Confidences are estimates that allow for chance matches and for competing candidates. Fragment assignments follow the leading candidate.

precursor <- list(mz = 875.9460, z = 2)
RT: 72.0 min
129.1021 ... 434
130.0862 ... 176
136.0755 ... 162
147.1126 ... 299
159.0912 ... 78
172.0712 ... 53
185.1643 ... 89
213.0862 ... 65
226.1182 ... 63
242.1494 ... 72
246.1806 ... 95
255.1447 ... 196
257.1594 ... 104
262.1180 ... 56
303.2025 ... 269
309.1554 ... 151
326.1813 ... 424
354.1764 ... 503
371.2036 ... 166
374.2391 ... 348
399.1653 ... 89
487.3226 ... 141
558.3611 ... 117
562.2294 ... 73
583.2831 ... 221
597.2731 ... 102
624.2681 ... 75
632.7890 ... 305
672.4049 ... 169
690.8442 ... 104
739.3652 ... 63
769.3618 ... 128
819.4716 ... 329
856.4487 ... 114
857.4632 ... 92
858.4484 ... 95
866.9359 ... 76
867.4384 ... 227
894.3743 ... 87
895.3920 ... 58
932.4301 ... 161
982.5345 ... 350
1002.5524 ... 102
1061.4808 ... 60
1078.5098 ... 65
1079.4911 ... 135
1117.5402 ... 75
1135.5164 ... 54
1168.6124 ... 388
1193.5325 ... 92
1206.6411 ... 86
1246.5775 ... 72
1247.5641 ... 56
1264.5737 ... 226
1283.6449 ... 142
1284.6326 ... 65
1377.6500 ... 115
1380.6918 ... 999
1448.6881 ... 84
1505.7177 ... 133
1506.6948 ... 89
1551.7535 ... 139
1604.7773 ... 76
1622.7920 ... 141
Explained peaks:
147.1126 → y1
246.1806 → y2
303.2025 → y3
374.2391 → y4
487.3226 → y5
558.3611 → y6
672.4049 → y7
819.4716 → y8
982.5345 → y9
1168.6124 → y10
1283.6449 → y11
1380.6918 → y12
690.8442 → y12++
1551.7535 → y14
1622.7920 → y15
257.1594 → b3
371.2036 → b4
583.2831 → b6
769.3618 → b7
932.4301 → b8
1079.4911 → b9
1193.5325 → b10
597.2731 → b10++
1264.5737 → b11
632.7890 → b11++
1377.6500 → b12
1448.6881 → b13
1505.7177 → b14
1604.7773 → b15
129.1021 → y1-H2O
130.0862 → y1-NH3
739.3652 → y13-NH3++
354.1764 → b4-NH3
1061.4808 → b9-H2O
866.9359 → p-H2O++
867.4384 → p-NH3++
172.0712 → internal GN
213.0862 → internal PD
242.1494 → internal LAG
262.1180 → internal FN
399.1653 → internal PDW
562.2294 → internal PDWY
136.0755 → imm Y
159.0912 → imm W
Peptide call: KAGNPDWYFNALAGVK
Confidence: very strong
Mods: none
Theoretical neutral mass: 1749.8839 Da
Precursor error: -3.7 ppm
Matched intensity: 80%
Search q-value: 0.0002
Species: Segatella baroniae
Observed mass: 1749.877 Da

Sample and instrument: The sample material stems from Segatella baroniae B14. Sample details: strain: B14; material: cells; medium: M2-B. Enzyme used for proteolysis: trypsin. Setup: Q Exactive HF, HCD.